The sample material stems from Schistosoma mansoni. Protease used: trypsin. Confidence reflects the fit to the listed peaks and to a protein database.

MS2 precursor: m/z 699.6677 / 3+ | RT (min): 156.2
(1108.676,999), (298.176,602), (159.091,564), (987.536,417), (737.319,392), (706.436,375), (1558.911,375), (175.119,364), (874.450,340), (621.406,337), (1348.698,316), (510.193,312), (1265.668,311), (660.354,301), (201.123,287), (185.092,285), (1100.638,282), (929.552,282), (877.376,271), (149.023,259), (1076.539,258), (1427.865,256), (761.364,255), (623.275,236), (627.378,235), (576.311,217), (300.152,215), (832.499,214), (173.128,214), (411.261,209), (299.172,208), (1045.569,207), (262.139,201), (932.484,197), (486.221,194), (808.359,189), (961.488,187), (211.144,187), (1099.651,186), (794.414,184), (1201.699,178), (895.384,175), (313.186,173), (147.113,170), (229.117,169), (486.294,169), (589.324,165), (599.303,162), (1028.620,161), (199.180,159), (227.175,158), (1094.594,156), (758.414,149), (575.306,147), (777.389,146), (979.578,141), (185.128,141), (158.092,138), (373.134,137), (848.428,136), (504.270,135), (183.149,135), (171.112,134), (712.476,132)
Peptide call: HQDELNASWNELADLVDK (firm)
Mods: none
Calculated mass: 2095.9811 Da
Species: Schistosoma mansoni
Precursor neutral mass: 2095.981 Da
Order taken from the database: H1-E4, W9-L12, D14-V16
Identified fragments:
159.091 → imm(W)
737.319 → b6+
510.193 → b4+
660.354 → y6+
877.376 → b8-H2O+
623.275 → b5+
300.152 → internal LAD
299.172 → internal LNA
262.139 → y2+
486.221 → internal QDEL
808.359 → b7+
895.384 → b8+
147.113 → y1+
589.324 → y5+
373.134 → internal QDE